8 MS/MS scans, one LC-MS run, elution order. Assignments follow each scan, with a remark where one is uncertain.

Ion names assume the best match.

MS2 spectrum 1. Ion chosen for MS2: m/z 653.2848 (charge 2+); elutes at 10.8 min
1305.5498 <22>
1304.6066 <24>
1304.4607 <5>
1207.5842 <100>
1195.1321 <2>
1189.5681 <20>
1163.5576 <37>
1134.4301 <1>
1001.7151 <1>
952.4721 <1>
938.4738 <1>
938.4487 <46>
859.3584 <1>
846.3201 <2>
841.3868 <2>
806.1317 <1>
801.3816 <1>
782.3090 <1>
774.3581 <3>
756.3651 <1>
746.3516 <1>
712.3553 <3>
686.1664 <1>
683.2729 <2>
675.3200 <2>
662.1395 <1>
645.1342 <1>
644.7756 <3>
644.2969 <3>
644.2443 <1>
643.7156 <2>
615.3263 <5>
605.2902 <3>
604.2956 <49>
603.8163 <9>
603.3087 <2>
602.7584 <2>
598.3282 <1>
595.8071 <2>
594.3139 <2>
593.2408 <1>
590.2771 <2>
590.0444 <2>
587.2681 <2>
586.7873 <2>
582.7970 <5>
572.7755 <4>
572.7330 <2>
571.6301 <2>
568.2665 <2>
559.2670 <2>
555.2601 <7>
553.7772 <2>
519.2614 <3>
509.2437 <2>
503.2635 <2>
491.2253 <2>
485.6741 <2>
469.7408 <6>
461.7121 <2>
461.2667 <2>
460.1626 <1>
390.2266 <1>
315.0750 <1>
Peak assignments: 712.3553 (y6); 841.3868 (y7); 938.4487 (y8); 519.2614 (y9(2+)); 602.7584 (y10(2+)); 553.7772 (y10-H3PO4(2+)); 604.2956 (p-H3PO4(2+)); 644.7756 (p-NH3(2+))
Best hit: TS[Phospho]VPENHAQSR (95%)

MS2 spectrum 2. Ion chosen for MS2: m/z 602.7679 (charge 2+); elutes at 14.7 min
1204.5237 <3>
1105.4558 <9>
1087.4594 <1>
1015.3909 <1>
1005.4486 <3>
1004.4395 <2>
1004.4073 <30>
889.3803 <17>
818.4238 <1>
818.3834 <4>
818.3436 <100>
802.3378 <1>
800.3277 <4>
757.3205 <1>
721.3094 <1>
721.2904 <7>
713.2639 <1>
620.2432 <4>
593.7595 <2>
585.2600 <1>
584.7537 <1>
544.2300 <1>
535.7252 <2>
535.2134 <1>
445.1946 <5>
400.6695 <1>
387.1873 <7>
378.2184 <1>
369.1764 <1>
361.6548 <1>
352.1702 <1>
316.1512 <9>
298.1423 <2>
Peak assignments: 620.2432 (y4); 721.2904 (y5); 818.3436 (y6); 889.3803 (y7); 445.1946 (y7(2+)); 1004.4073 (y8); 1105.4558 (y9); 316.1512 (b3); 387.1873 (b4); 800.3277 (y6-H2O); 400.6695 (y6-H2O(2+)); 544.2300 (y9-H2O(2+)); 298.1423 (b3-H2O); 369.1764 (b4-H2O); 593.7595 (p-H2O(2+)); 1204.5237 (p)
Best hit: VTDAPTY[Phospho]TTR (99%)

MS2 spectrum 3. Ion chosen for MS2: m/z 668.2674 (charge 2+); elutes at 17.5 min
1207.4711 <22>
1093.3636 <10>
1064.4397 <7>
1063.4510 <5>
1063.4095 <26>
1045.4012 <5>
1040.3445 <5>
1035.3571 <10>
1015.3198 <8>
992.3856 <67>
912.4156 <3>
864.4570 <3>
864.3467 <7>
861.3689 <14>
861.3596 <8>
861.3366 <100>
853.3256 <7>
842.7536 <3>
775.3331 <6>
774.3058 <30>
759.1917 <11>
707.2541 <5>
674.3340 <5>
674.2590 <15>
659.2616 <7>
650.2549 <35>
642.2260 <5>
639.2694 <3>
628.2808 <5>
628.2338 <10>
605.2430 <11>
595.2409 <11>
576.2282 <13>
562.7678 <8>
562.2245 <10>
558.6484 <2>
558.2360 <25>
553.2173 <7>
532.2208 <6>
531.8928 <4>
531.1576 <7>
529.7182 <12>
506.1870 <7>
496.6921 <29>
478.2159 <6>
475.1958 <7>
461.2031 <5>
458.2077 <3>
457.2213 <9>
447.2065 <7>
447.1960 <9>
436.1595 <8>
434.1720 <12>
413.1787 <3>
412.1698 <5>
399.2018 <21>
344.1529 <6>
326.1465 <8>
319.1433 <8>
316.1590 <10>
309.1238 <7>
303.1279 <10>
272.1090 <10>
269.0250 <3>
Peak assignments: 558.2360 (y4); 774.3058 (y6); 861.3366 (y7); 992.3856 (y8); 496.6921 (y8(2+)); 1063.4095 (y9); 532.2208 (y9(2+)); 1207.4711 (y11); 344.1529 (b5); 475.1958 (b6); 562.2245 (b7); 1045.4012 (y9-H2O); 595.2409 (y11-H2O(2+)); 326.1465 (b5-H2O); 316.1590 (a5); 659.2616 (p-H2O(2+))
Best hit: GAGSAMSTDAY[Phospho]PK (99%)

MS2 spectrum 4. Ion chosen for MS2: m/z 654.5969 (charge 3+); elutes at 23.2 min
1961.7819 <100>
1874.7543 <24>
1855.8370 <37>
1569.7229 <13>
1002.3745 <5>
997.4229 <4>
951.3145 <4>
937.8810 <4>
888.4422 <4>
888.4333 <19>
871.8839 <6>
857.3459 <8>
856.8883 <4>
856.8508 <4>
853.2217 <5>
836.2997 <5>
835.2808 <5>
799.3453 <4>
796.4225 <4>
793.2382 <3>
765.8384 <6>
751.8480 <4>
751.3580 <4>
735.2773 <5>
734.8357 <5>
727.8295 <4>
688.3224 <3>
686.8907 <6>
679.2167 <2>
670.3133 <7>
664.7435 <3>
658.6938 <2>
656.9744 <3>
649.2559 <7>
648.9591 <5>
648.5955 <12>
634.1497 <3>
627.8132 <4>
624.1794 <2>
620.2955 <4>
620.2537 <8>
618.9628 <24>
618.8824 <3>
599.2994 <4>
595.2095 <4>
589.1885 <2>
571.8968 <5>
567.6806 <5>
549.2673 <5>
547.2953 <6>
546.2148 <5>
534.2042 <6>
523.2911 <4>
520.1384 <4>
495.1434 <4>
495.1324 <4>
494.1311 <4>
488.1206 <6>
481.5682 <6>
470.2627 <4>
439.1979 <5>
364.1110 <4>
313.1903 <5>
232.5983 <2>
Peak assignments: 888.4333 (y8); 670.3133 (y12(2+)); 734.8357 (y13(2+)); 1874.7543 (y15); 937.8810 (y15(2+)); 494.1311 (b3); 547.2953 (y5-H2O); 836.2997 (b14-NH3(2+)); 648.5955 (p-H2O(3+)); 1961.7819 (p)
Best hit: SY[Phospho]YENAEHHDAGFSVR (45%); or SYY[Phospho]ENAEHHDAGFSVR (40%)
Too few site-determining ions to place the modification firmly.

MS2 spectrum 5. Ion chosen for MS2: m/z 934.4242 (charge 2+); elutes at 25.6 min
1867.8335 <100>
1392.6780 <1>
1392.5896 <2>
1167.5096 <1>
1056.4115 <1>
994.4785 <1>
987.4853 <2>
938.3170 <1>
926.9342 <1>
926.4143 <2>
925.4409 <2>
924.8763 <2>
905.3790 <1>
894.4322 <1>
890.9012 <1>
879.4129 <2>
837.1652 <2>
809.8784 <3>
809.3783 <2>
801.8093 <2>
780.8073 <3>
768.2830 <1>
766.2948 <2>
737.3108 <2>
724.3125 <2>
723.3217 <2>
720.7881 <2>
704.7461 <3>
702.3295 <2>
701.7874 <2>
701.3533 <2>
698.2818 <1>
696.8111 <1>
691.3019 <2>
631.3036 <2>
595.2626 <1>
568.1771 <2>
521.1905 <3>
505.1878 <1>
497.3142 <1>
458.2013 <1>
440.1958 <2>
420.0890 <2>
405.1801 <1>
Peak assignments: 1167.5096 (y10); 696.8111 (y13(2+)); 809.3783 (y16(2+)); 890.9012 (y17(2+)); 405.1801 (b4); 994.4785 (b11); 723.3217 (y14-H2O(2+)); 458.2013 (b5-H2O); 1867.8335 (p); 809.8784 (y16(2+) M+1)
Best hit: SYGPAPGAGHVQDY[Phospho]GALK (90%)

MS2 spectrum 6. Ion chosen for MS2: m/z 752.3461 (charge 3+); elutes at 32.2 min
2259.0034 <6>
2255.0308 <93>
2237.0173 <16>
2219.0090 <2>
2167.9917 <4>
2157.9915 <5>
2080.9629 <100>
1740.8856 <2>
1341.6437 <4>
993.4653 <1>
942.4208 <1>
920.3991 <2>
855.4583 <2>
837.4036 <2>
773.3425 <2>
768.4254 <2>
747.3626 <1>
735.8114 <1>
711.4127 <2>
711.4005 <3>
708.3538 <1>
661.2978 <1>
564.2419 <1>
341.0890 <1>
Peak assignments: 711.4005 (y7); 768.4254 (y8); 855.4583 (y9); 1341.6437 (y13); 1740.8856 (y17); 2080.9629 (y19); 2167.9917 (y20); 2255.0308 (p); 341.0890 (internal PY[Phospho])
Best hit: SSPY[Phospho]GTLKPEEMSGPGLAEPK (50%); or SS[Phospho]PYGTLKPEEMSGPGLAEPK (30%); or S[Phospho]SPYGTLKPEEMSGPGLAEPK (10%)
Too few site-determining ions to place the modification firmly.

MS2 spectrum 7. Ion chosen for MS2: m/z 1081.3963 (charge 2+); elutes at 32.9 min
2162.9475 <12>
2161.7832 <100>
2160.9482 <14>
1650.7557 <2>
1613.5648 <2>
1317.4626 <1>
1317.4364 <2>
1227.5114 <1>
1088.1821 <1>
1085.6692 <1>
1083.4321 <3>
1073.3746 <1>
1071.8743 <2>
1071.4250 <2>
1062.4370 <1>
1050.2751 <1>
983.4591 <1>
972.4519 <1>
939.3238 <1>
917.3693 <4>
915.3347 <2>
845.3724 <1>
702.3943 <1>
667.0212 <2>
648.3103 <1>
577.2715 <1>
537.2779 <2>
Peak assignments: 845.3724 (y6); 1613.5648 (y12); 1317.4364 (b11); 2161.7832 (p)
Best hit: AMMSQSGHEY[Phospho]DPINY[Phospho]MK (50%); or AMMSQS[Phospho]GHEYDPINY[Phospho]MK (5%)
Too few site-determining ions to place the modification firmly.

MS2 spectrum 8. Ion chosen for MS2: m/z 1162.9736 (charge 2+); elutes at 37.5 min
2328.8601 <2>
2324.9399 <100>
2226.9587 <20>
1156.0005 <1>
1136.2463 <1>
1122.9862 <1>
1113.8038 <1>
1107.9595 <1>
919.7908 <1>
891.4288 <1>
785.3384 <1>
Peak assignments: 785.3384 (b14-NH3(2+)); 2324.9399 (p)
Best hit: GRAEGEWEDQEALDY[Phospho]FSDK (30%); or GRAEGEWEDQEALDYFS[Phospho]DK (25%)
Too few site-determining ions to place the modification firmly.

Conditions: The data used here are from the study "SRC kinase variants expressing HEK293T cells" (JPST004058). Organism of origin: Homo sapiens. The sample: strain: HEK293T; material: cell lysate; extract: TiO2 phosphopeptide enrichment. Protease: trypsin.